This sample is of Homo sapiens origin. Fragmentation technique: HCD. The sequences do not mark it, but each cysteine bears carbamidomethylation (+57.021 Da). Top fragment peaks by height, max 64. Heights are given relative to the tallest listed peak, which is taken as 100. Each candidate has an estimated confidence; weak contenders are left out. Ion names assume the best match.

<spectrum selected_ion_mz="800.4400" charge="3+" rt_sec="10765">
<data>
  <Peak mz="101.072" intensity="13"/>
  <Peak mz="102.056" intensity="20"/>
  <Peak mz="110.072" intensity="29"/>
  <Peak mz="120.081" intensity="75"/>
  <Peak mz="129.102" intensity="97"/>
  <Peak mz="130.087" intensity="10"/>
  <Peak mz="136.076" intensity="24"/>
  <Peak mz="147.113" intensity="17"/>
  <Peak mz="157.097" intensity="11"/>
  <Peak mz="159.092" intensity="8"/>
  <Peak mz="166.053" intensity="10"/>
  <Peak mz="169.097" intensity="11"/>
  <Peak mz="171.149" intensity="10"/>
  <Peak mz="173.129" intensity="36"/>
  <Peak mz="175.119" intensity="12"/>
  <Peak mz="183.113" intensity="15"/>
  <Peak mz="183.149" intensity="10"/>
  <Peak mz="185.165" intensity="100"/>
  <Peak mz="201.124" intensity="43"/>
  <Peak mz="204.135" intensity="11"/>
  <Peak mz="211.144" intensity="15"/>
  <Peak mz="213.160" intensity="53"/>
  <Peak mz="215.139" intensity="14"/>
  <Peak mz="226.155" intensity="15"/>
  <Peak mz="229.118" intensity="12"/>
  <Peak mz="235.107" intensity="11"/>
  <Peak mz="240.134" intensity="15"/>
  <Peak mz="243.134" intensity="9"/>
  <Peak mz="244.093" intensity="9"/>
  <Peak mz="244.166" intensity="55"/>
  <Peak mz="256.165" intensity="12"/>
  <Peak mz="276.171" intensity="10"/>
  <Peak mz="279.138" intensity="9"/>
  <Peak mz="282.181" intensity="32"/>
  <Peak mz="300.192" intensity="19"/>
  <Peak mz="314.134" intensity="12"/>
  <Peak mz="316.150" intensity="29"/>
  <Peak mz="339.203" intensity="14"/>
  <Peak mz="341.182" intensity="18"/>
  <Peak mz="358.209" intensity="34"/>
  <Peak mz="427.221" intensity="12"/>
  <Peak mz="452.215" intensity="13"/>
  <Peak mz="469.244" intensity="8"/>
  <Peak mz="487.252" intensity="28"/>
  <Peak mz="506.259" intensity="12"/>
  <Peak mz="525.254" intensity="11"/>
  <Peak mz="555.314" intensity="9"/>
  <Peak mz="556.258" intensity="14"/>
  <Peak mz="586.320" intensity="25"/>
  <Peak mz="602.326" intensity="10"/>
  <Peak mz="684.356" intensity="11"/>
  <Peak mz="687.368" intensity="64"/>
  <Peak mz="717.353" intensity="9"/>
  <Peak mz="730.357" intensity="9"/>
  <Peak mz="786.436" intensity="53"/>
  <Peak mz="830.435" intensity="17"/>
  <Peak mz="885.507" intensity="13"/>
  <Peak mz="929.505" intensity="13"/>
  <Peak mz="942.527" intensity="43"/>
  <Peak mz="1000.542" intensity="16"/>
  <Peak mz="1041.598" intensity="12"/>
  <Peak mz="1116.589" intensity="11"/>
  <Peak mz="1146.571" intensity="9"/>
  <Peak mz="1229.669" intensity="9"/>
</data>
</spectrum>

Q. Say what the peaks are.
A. imm. E at 102.06; imm. F at 120.08; y1-H2O at 129.10; y1-NH3 at 130.09; y1 at 147.11; internal VG at 157.10; internal LS-CO at 173.13; internal LS-H2O at 183.11; a2 at 185.17; internal LS at 201.12; b2 at 213.16; internal EI-CO at 215.14; y2-H2O at 226.16; internal ID at 229.12; internal EI at 243.13; internal EN at 244.09; y2 at 244.17; internal VGV at 256.17; internal FK at 276.17; b3-H2O at 282.18; b3 at 300.19; internal PSE at 314.13; internal SID at 316.15; y3-NH3 at 341.18; y3 at 358.21; internal PSEI at 427.22; y4-H2O at 469.24; y4 at 487.25; internal PSEIE at 556.26; y5 at 586.32; y6 at 687.37; y7 at 786.44; y8 at 885.51; y9 at 942.53; y10 at 1041.60; b10 at 1116.59; b11 at 1229.67

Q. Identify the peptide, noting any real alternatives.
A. VLSIDFKPSEIEVGVVTVENPK [0.99]

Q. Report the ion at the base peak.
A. The ion a2 accounts for m/z 185.165: the first 2 residues (VL), charge 1+, minus CO.

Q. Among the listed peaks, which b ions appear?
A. b2, b3, b10 and b11.